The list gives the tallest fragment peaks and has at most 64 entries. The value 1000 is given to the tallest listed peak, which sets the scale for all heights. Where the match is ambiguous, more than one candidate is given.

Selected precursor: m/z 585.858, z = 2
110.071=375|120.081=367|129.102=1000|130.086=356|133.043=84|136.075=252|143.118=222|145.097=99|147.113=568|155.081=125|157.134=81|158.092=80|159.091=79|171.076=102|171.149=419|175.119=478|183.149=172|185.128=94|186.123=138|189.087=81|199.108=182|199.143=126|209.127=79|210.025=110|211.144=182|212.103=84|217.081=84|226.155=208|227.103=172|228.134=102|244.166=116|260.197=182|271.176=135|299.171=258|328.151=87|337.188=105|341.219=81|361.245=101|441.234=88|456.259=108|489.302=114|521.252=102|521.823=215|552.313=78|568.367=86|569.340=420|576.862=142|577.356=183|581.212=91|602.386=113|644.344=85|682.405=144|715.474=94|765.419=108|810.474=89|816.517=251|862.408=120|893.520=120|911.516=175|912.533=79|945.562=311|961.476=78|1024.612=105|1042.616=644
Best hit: KPETLLQTIK
Confidence: very strong, 99%
Calculated monoisotopic mass: 1169.7020 Da
Bonds covered: 9 of 9
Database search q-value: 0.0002
Source protein: Regucalcin (GEV33_010963, A0A8J6HCQ4)
Location: 2307-2316
Observed mass: 1169.701 Da
Order not fixed by the main ion series: none
Assignments: [(147.11, "y(1)"), (260.20, "y(2)"), (361.25, "y(3)"), (489.30, "y(4)"), (602.39, "y(5)"), (715.47, "y(6)"), (816.52, "y(7)"), (945.56, "y(8)"), (1042.62, "y(9)"), (226.16, "b(2)"), (682.41, "b(6)"), (810.47, "b(7)"), (911.52, "b(8)"), (456.26, "b(8)^2"), (1024.61, "b(9)"), (129.10, "y(1)-H2O"), (130.09, "y(1)-NH3"), (209.13, "b(2)-NH3"), (337.19, "b(3)-H2O"), (893.52, "b(8)-H2O"), (199.11, "internal PE-CO"), (227.10, "internal PE"), (328.15, "internal PET"), (441.23, "internal PETL")]

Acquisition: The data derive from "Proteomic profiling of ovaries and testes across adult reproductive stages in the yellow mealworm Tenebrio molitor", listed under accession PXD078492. The sample was sourced from Tenebrio molitor. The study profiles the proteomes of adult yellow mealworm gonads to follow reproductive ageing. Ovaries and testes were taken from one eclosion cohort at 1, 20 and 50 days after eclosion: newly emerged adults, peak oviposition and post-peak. Experimental condition: material: ovary; time: 1 days post-eclosion. Proteins were proteolysed with trypsin. Fragmentation by HCD; spectra measured on Q Exactive HF.